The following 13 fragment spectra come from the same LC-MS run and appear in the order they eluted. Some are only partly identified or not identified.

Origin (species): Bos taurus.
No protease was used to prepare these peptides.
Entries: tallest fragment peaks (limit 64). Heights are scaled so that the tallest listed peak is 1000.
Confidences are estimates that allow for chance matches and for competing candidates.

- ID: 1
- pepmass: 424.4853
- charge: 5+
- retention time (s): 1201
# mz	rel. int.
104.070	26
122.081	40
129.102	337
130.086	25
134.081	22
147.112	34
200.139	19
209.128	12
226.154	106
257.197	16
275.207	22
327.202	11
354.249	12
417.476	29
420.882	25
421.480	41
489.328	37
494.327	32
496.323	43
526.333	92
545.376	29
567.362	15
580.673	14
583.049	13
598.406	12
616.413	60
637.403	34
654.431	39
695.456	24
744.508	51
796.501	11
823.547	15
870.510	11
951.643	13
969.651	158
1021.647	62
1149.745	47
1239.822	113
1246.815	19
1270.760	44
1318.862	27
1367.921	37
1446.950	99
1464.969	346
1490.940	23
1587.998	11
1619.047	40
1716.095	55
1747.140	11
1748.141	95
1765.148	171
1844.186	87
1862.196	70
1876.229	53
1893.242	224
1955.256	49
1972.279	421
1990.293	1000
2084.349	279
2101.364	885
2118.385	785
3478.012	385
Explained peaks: {"y1 +K": 147.112, "y2 +K": 275.207, "y5 +AAK": 545.376, "y6 +A": 616.413, "y7 +K": 744.508, "y9 +PK": 969.651, "y12 +AAK": 1239.822, "y13 +K": 1367.921, "y14 +P": 1464.969, "y17 +TAK": 1765.148, "y18 +K": 1893.242, "y19 +P": 1990.293, "b2 +KP": 226.154, "b3 +K": 354.249, "b5 +TA": 526.333, "b6 +K": 654.431, "b10": 1021.647, "b11 +K": 1149.745, "b17": 1716.095, "b18 +K": 1844.186, "b19 +K": 1972.279, "y1-H2O": 129.102, "y1-NH3": 130.086, "y2-H2O": 257.197, "y17-H2O": 1747.140, "y18-NH3": 1876.229, "b2-NH3": 209.128, "b6-NH3": 637.403, "b19-NH3": 1955.256, "precursor-H2O^5": 420.882, "precursor": 2118.385, "AK internal": 200.139, "PKT internal": 327.202, "PKAAK internal": 496.323, "PKKAAA internal": 567.362}
Peptide: KPKTAKPKAAKPKKAAAKKK, 0.99
Chemical formula: C97H180N30O22 | Calculated monoisotopic mass: 2117.3888 Da | Precursor mass error: +0.6 ppm | Explained intensity: 67% | Neutral mass: 2117.390 Da | Order taken from the database: T4-A5, P12-K13

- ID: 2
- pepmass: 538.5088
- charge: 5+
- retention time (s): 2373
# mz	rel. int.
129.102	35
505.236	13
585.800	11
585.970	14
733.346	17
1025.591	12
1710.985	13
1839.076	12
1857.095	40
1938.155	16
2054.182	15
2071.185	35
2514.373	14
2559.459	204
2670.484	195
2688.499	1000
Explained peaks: {"y4": 505.236, "y6 +DL": 733.346, "y21": 2559.459, "b15": 1857.095, "b17 +VD": 2071.185, "b21": 2514.373, "b14-H2O": 1710.985, "b15-H2O": 1839.076, "b16-H2O": 1938.155, "b17-NH3": 2054.182, "precursor": 2688.499}
Peptide: EPRKSRRKLMVIFSKVDLNTDR, 0.90
Chemical formula: C116H202N38O33S | Calculated monoisotopic mass: 2687.5017 Da | Precursor mass error: +2.2 ppm | Explained intensity: 84% | Neutral mass: 2687.508 Da | Order taken from the database: P2-K15, N19-D21

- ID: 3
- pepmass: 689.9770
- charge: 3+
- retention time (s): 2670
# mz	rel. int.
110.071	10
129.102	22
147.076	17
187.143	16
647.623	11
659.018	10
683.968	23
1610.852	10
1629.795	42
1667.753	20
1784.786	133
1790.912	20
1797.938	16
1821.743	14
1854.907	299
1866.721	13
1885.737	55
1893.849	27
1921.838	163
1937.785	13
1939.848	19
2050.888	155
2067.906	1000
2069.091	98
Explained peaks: {"y1 +Q": 147.076, "y12": 1667.753, "b14": 1784.786, "b15 +H": 1921.838, "y15-NH3": 1937.785, "a15": 1893.849, "precursor-H2O+++": 683.968, "precursor": 2067.906, "imm(H)": 110.071}
Peptide: LGDDFRYTERTEWDHQ, 0.60 / something else, 0.40
Neutral mass: 2066.909 Da

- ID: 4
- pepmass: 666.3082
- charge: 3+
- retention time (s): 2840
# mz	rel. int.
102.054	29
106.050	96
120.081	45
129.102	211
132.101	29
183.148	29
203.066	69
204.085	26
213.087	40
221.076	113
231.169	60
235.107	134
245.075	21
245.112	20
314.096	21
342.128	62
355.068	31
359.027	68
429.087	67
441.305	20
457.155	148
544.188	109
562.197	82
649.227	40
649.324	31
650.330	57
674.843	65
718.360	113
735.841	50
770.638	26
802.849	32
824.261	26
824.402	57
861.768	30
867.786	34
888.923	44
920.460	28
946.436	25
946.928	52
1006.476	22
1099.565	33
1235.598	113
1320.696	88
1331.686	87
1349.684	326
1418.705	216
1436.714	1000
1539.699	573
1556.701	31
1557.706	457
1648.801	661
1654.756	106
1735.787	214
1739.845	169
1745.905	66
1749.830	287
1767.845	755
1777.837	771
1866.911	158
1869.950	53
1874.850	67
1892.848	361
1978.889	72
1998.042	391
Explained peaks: {"y1 +S": 106.050, "y2 +D": 221.076, "y5 +PDE": 562.197, "y6 +S": 649.227, "b10": 1235.598, "b11++ +I": 674.843, "b12++ +S": 718.360, "b14++ +PD": 824.402, "b15++ +E": 888.923, "b16++ +D": 946.436, "y2-H2O": 203.066, "y5-H2O": 544.188, "b12-NH3": 1418.705, "b16-NH3": 1874.850, "imm(E)": 102.054, "imm(F)": 120.081}
Peptide: [Acetyl]-MKKAEMGRFNISPDEDS, 0.90
Chemical formula: C83H133N23O30S2 | Calculated monoisotopic mass: 1995.9030 Da | Precursor mass error: -0.1 ppm | Explained intensity: 14% | Neutral mass: 1995.903 Da | Order taken from the database: M1-N10, P13-D14

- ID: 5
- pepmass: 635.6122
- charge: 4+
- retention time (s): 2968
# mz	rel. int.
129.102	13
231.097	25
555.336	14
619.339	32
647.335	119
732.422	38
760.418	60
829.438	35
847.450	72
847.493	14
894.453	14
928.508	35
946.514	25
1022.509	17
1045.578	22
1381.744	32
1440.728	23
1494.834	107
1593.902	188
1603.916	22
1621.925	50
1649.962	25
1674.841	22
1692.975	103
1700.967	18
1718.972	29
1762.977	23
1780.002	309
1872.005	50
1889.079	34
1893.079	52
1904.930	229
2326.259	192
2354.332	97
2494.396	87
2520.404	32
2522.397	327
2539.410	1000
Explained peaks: {"y5": 555.336, "y12": 1381.744, "y13 +L": 1494.834, "y14 +V": 1593.902, "y15 +V": 1692.975, "y16 +S": 1780.002, "y17 +L": 1893.079, "y21": 2354.332, "b7": 647.335, "b8 +L": 760.418, "b9 +S": 847.450, "b10 +V": 946.514, "b11 +V": 1045.578, "b18": 1872.005, "b22": 2326.259, "y16-NH3": 1762.977, "b9-H2O": 829.438, "b10-H2O": 928.508, "a7": 619.339, "a8": 732.422, "precursor": 2539.410}
Peptide: GGAPRAHLSVVLLRGEEELGRQPV-[Amidated], 0.90
Chemical formula: C110H187N37O32 | Calculated monoisotopic mass: 2538.4143 Da | Precursor mass error: +2.1 ppm | Explained intensity: 73% | Neutral mass: 2538.420 Da | Order taken from the database: G1-A3, P4-H7, L13-E18, G20-Q22, P23-V24

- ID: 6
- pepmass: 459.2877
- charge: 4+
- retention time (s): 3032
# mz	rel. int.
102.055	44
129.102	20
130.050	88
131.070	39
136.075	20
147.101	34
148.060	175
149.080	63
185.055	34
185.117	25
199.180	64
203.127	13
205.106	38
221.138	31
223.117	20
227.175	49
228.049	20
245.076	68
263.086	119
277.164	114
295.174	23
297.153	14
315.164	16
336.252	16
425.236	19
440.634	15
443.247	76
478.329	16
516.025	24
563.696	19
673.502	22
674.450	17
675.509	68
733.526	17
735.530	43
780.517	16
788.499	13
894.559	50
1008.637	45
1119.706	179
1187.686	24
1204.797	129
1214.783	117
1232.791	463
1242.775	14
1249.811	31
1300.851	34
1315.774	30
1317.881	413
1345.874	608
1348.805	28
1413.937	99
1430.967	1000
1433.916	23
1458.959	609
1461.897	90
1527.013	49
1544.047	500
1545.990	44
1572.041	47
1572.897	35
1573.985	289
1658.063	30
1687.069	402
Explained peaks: {"y1 +E": 148.060, "y2 +D": 263.086, "b7": 780.517, "b8 +N": 894.559, "b10 +PK": 1119.706, "b11 +I": 1232.791, "b12 +L": 1345.874, "b13 +L": 1458.959, "b14 +L": 1572.041, "b15 +D": 1687.069, "y1-H2O": 130.050, "y2-H2O": 245.076, "b11-H2O": 1214.783, "a11": 1204.797, "a12": 1317.881, "a13": 1430.967, "a14": 1544.047, "IL-CO internal": 199.180, "IL internal": 227.175, "imm(E)": 102.055}
Peptide: IARALVRNPKILLLDE, 0.98
Chemical formula: C83H148N24O22 | Calculated monoisotopic mass: 1833.1200 Da | Precursor mass error: +0.9 ppm | Explained intensity: 75% | Neutral mass: 1833.122 Da | Order taken from the database: I1-R7, P9-K10

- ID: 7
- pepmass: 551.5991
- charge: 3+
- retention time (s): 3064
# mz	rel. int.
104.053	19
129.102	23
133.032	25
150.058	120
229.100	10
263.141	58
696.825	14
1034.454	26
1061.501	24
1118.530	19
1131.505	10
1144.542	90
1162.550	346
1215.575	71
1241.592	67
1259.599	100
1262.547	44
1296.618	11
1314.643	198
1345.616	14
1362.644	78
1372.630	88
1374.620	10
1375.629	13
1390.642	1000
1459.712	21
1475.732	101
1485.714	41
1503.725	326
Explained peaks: {"y1 +M": 150.058, "y2 +L": 263.141, "b9": 1061.501, "b10 +T": 1162.550, "b11 +P": 1259.599, "b12 +M": 1390.642, "b13 +L": 1503.725, "b10-H2O": 1144.542, "b11-H2O": 1241.592, "b12-H2O": 1372.630, "b13-H2O": 1485.714, "a12": 1362.644, "a13": 1475.732, "PM internal": 229.100, "imm(M)": 104.053}
Peptide: KPMSQMRMATPMLM, 0.90
Chemical formula: C68H121N19O18S5 | Calculated monoisotopic mass: 1651.7741 Da | Precursor mass error: +0.9 ppm | Explained intensity: 83% | Neutral mass: 1651.775 Da | Order taken from the database: K1-A9

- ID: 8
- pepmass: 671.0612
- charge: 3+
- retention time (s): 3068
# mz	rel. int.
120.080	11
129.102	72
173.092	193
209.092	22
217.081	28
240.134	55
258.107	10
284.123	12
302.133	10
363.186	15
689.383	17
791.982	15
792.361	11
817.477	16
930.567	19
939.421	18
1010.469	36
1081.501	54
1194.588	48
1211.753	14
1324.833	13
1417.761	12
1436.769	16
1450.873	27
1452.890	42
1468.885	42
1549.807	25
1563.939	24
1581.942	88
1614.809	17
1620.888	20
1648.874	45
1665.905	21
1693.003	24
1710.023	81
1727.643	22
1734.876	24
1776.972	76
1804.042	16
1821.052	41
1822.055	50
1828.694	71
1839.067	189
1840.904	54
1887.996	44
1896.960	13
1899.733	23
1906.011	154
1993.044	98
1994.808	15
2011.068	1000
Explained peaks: {"y2 +PG": 173.092, "y3 +E": 302.133, "b13": 1468.885, "b15 +IQ": 1710.023, "b16 +E": 1839.067, "y3-H2O": 284.123, "b2-H2O": 240.134, "b13-H2O": 1450.873, "b15-NH3": 1693.003, "b16-H2O": 1821.052, "b16-NH3": 1822.055, "imm(F)": 120.080}
Peptide: EKPALKVFKNITVIQEPG, 0.60 / something else, 0.40
Neutral mass: 2010.162 Da
Probable second peptide in the scan: ASDGRFASFAAIKINVKES [z=3] - y3 363.186, y6 689.383, b8 792.361, y7 817.477, b10 1010.469, b11 1081.501, b12 1194.588, b15 1549.807, b16 1648.874, b17 1776.972, b18 1906.011

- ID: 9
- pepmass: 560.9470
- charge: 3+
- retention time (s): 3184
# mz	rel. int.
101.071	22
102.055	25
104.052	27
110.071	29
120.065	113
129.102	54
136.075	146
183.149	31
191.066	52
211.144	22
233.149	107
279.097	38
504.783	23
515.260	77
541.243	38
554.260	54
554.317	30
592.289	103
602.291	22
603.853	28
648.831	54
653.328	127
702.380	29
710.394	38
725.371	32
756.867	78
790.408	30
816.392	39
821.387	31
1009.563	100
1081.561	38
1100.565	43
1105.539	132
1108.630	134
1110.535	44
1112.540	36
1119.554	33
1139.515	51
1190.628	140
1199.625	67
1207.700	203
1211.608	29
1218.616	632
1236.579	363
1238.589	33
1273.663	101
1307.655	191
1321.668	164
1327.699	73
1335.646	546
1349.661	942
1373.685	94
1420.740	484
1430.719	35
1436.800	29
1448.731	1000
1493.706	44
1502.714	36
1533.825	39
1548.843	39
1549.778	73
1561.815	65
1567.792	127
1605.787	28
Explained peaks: {"y2 +DG": 191.066, "b4": 554.260, "b5 +V": 653.328, "b6 +Y": 816.392, "b9 +GKV": 1100.565, "b11 +VQ": 1327.699, "b13 +YD": 1605.787, "y7-H2O": 790.408, "y10-NH3": 1110.535, "imm(Q)": 101.071, "imm(Y)": 136.075}
Peptide: KYFDVYGKVVQYDG, 0.90
Chemical formula: C80H113N17O23 | Calculated monoisotopic mass: 1679.8195 Da | Precursor mass error: -0.2 ppm | Explained intensity: 9% | Neutral mass: 1679.819 Da | Order taken from the database: K1-D4, G7-V9, V10-Q11
Probable second peptide in the scan: LPQSYLIHEHMVIT [z=3] - y1 120.065, b2 211.144, y2 233.149, b6 702.380, b9 1081.561, b10 1218.616, b11 1349.661, b12 1448.731, b13 1561.815, y13 1567.792

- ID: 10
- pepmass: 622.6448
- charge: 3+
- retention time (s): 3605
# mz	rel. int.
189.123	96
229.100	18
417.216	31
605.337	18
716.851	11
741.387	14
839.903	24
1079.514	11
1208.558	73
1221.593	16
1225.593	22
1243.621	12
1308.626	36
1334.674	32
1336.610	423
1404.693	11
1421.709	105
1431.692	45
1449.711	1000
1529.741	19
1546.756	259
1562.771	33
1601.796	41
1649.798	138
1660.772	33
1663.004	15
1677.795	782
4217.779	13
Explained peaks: {"y2 +LG": 189.123, "y4 +PM": 417.216, "b6": 741.387, "b9 +SNH": 1079.514, "b10 +E": 1208.558, "b11 +Q": 1336.610, "b12 +L": 1449.711, "b13 +P": 1546.756, "b14 +M": 1677.795, "y11-NH3": 1221.593, "y12-NH3": 1334.674, "b12-H2O": 1431.692, "b13-NH3": 1529.741, "b14-NH3": 1660.772, "a11": 1308.626, "a12": 1421.709, "a14": 1649.798, "PM internal": 229.100}
Peptide: DQRDLISNHEQLPMLG, 0.90
Chemical formula: C78H128N24O27S | Calculated monoisotopic mass: 1864.9101 Da | Precursor mass error: +1.3 ppm | Explained intensity: 94% | Neutral mass: 1864.913 Da | Order taken from the database: D1-I6, S7-H9, L15-G16

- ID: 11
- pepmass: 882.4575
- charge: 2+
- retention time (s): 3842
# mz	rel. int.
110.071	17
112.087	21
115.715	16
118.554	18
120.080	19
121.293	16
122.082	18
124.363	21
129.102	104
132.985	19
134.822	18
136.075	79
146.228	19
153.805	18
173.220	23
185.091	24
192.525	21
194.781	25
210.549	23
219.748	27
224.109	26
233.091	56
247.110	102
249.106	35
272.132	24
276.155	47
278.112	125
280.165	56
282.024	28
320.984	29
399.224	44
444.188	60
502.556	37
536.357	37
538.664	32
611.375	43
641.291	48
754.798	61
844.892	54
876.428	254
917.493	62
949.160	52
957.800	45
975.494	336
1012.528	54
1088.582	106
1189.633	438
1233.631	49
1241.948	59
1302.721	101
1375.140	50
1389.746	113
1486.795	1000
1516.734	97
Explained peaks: {"y2 +KE": 276.155, "y8": 876.428, "y9 +V": 975.494, "y10 +I": 1088.582, "y11 +T": 1189.633, "y12 +I": 1302.721, "y13 +S": 1389.746, "y14 +P": 1486.795, "b2 +YN": 278.112, "b4-H2O": 444.188, "PS internal": 185.091, "PSIT internal": 399.224, "PSITIV internal": 611.375, "imm(Y)": 136.075}
Peptide: YNPSITIVGTLEAEKE, 0.99
Chemical formula: C78H126N18O28 | Calculated monoisotopic mass: 1762.8989 Da | Precursor mass error: +0.9 ppm | Explained intensity: 64% | Neutral mass: 1762.900 Da | Order taken from the database: Y1-N2, G9-E14, K15-E16

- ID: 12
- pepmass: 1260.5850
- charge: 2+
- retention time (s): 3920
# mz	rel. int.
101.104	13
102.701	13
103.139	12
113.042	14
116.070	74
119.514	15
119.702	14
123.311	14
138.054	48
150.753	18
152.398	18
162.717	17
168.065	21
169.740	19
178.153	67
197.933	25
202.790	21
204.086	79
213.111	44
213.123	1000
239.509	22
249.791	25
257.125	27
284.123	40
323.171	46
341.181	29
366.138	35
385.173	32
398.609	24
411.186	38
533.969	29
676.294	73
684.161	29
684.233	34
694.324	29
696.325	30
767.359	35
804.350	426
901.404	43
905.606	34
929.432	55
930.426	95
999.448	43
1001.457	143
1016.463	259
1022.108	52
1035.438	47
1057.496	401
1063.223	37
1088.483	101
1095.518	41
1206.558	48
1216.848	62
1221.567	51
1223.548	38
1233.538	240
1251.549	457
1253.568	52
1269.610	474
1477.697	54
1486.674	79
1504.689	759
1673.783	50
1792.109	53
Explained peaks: {"y1 +P": 116.070, "y2 +P": 213.123, "y3 +Q": 341.181, "y9": 1016.463, "y12 +PGV": 1269.610, "b4": 411.186, "b7 +PST": 696.325, "b8 +A": 767.359, "b9 +Y": 930.426, "b10 +A": 1001.457, "b11 +S": 1088.483, "b12 +Y": 1251.549, "b15 +PGV": 1504.689, "y3-H2O": 323.171, "y8-H2O": 901.404, "y9-NH3": 999.448, "b12-H2O": 1233.538, "b15-H2O": 1486.674, "a12": 1223.548, "QQ internal": 257.125, "PAD internal": 284.123, "PADT internal": 385.173, "PADTYQ internal": 676.294}
Peptide: PTPDPSTAYASYPGVPADTYQQPP, 0.90
Chemical formula: C114H162N26O39 | Calculated monoisotopic mass: 2519.1492 Da | Precursor mass error: +2.5 ppm | Explained intensity: 66% | Neutral mass: 2519.155 Da | Order taken from the database: P1-D4, P5-T7, P13-V15, P16-Q21

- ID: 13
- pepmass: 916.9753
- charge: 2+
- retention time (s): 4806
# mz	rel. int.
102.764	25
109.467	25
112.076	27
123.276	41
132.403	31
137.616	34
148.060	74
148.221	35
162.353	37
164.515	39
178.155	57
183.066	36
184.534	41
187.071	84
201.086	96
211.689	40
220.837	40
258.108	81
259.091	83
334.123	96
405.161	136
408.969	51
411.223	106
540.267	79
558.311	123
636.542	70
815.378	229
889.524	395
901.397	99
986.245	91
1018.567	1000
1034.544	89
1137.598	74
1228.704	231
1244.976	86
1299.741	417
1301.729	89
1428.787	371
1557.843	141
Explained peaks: {"y1 +E": 148.060, "y3 +GE": 334.123, "y4 +A": 405.161, "y8": 815.378, "b9": 889.524, "b10 +E": 1018.567, "b11++ +P": 558.311, "b12 +L": 1228.704, "b13 +A": 1299.741, "b14 +E": 1428.787, "y2-H2O": 259.091, "GE internal": 187.071, "AE internal": 201.086, "EAG internal": 258.108, "EPLA internal": 411.223}
Peptide: [Gln->pyro-Glu]-QAGPAVRLIEPLAEAGEE, 0.90
Chemical formula: C80H129N21O28 | Calculated monoisotopic mass: 1831.9316 Da | Precursor mass error: +2.4 ppm | Explained intensity: 72% | Neutral mass: 1831.936 Da | Order taken from the database: Q1-I9, G16-E17